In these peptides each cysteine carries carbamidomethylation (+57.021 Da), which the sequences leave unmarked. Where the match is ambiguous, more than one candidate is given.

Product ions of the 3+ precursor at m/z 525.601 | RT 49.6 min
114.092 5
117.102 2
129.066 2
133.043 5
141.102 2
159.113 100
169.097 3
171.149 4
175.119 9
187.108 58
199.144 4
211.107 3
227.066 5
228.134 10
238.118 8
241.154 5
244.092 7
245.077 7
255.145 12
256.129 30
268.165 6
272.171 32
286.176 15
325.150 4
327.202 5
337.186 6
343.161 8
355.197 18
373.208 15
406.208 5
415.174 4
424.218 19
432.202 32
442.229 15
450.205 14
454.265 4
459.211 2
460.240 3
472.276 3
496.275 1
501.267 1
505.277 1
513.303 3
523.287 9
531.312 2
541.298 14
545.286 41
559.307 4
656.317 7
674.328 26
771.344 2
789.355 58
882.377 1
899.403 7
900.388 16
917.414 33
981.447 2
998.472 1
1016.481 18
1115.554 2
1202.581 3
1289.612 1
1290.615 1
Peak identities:
  175.119 y1
  272.171 y2
  432.202 y3
  545.286 y4
  674.328 y5
  789.355 y6
  917.414 y7
  459.211 y7++
  1016.481 y8
  1115.554 y9
  1202.581 y10
  1289.612 y11
  187.108 b2
  286.176 b3
  373.208 b4
  460.240 b5
  559.307 b6
  255.145 y2-NH3
  415.174 y3-NH3
  656.317 y5-H2O
  771.344 y6-H2O
  899.403 y7-H2O
  900.388 y7-NH3
  450.205 y7-H2O++
  998.472 y8-H2O
  169.097 b2-H2O
  268.165 b3-H2O
  355.197 b4-H2O
  442.229 b5-H2O
  541.298 b6-H2O
  159.113 a2
  531.312 a6
  171.149 internal VV-CO
  199.144 internal VV
  227.066 internal DE-H2O
  228.134 internal VQ
  244.092 internal QD
  245.077 internal DE
  327.202 internal VVQ
  343.161 internal VQD
  133.043 imm C(cam)
  1290.615 y11 isotope
Peptide: SVVSSVVQDELCPR
How sure: almost certain, 99%
Elemental formula: C65H111N19O24S | From protein: Lipid-binding serum glycoprotein N-terminal domain-containing protein (LOC102170799, A0A452FIU2) | Residues: 200-213 | Species: Capra hircus | Measured neutral mass: 1573.781 Da

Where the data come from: The origin of the sample is Capra hircus. Sample details: material: rumen fluid. Protease used: trypsin. Measured on Q Exactive HF.